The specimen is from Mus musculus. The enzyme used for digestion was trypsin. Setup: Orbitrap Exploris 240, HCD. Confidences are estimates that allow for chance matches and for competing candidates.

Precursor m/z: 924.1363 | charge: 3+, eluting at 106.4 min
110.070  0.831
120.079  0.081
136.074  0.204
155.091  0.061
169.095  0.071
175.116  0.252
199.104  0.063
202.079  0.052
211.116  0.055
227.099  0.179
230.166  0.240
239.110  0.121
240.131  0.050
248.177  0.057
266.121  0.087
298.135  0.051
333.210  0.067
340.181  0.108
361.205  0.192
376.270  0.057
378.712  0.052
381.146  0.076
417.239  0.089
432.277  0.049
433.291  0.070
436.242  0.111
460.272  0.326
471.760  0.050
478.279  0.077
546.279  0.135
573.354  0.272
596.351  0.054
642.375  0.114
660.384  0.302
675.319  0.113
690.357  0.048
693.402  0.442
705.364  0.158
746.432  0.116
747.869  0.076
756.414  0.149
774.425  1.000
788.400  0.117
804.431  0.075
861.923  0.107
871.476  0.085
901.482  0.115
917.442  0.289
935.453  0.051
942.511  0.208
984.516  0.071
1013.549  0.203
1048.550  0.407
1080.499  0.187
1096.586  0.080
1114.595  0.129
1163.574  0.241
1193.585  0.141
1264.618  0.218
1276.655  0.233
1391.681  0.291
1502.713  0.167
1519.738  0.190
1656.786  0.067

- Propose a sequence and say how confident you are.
  - [TMT6plex]-MVISNPAATHQDIDFLIEEIER: very high, 99%

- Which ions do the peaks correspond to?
  imm(H) (110.070), imm(F) (120.079), internal PA (169.095), y1+ (175.116), internal SN (202.079), internal TH-CO (211.116), cleaved tag (230.166), internal TH (239.110), internal PAA (240.131), internal HQ (266.121), a1+ (333.210), b1+ (361.205), internal HQD (381.146), y3+ (417.239), a2+ (432.277), b2+ (460.272), y4+ (546.279), b3+ (573.354), b4-H2O+ (642.375), b4+ (660.384), y5+ (675.319), b11++ (690.357), a5+ (746.432), b12++ (747.869), b5-H2O+ (756.414), b5+ (774.425), y6+ (788.400), b14++ (861.923), b6+ (871.476), y7+ (901.482), b15++ (935.453), b7+ (942.511), b8+ (1013.549), y8+ (1048.550), b9-H2O+ (1096.586), b9+ (1114.595), y9+ (1163.574), y10+ (1276.655), y11+ (1391.681), y12-NH3+ (1502.713), y12+ (1519.738), y13+ (1656.786)

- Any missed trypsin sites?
  Count: 0.

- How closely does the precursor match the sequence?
  The calculated m/z is 924.1476, so the error is -12.2 ppm.